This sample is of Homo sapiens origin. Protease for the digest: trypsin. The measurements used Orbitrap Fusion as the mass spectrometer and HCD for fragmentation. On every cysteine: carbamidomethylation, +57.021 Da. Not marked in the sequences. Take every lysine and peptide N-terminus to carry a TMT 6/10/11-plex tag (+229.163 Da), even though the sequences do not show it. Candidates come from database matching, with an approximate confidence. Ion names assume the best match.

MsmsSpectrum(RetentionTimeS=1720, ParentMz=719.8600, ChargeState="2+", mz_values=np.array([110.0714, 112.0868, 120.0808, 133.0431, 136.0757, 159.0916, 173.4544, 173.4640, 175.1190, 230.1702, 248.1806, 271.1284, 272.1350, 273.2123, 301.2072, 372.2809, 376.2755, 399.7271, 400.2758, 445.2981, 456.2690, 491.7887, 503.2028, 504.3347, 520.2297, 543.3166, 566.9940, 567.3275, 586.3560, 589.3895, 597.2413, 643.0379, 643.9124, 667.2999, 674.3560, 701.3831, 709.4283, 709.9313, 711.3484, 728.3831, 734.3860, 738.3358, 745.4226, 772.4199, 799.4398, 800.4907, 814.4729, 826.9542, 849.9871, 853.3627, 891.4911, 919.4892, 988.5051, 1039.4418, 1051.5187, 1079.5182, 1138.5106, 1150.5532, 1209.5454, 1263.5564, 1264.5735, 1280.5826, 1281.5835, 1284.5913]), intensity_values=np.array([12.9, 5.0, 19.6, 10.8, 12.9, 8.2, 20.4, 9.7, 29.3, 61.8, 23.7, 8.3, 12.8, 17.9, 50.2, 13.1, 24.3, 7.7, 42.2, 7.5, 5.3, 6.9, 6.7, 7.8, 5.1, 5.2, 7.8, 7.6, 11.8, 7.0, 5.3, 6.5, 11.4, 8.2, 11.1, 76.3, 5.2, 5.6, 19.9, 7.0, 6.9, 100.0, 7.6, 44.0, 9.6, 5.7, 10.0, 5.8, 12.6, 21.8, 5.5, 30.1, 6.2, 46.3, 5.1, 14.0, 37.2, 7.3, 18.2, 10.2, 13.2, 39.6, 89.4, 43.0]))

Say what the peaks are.
175.1190 (y1); 520.2297 (y4); 667.2999 (y5); 738.3358 (y6); 853.3627 (y7); 1039.4418 (y8); 1138.5106 (y9); 301.2072 (b1); 400.2758 (b2); 586.3560 (b3); 701.3831 (b4); 772.4199 (b5); 919.4892 (b6); 1079.5182 (b7); 1150.5532 (b8); 272.1350 (y2-NH3); 503.2028 (y4-NH3); 273.2123 (a1); 372.2809 (a2); 891.4911 (a6); 1051.5187 (a7); 711.3484 (parent-NH3++); 112.0868 (R-NH3 immonium); 120.0808 (F immonium); 133.0431 (C(cam) immonium); 159.0916 (W immonium); 230.1702 (tag ion)

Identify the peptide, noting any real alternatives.
AVWDAFCANR, secure